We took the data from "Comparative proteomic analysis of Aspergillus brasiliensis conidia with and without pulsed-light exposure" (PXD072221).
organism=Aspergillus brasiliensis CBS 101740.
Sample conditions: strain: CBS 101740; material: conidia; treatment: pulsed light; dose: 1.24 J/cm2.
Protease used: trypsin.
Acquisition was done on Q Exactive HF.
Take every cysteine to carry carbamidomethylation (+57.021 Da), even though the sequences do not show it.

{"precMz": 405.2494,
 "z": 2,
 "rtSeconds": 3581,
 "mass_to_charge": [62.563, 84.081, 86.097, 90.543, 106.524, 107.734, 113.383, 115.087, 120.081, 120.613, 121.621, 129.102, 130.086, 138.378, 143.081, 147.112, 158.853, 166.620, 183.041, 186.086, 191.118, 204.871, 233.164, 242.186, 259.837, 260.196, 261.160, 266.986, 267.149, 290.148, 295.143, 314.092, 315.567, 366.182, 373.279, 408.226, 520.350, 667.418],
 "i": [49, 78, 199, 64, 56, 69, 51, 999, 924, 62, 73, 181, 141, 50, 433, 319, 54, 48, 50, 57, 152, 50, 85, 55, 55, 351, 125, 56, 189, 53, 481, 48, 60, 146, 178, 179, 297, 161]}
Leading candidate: AAFFILK (prob. 99%)
Modified residues: none; Chemical formula: C42H64N8O8; Explained intensity: 83%; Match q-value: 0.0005; Source protein: Short-chain dehydrogenase (ASPBRDRAFT_130005, A0A1L9UE14); Taxon: Aspergillus brasiliensis
Fragment annotation:
ion	m/z
y1+	147.112
y2+	260.196
y3+	373.279
y4+	520.350
y5+	667.418
b2+	143.081
b3+	290.148
y1-H2O+	129.102
y1-NH3+	130.086
y2-H2O+	242.186
a2+	115.087
FI-CO internal	233.164
FI internal	261.160
FF-CO internal	267.149
FF internal	295.143
AFF internal	366.182
FFI internal	408.226
imm. K-NH3	84.081
imm. L/I	86.097
imm. F	120.081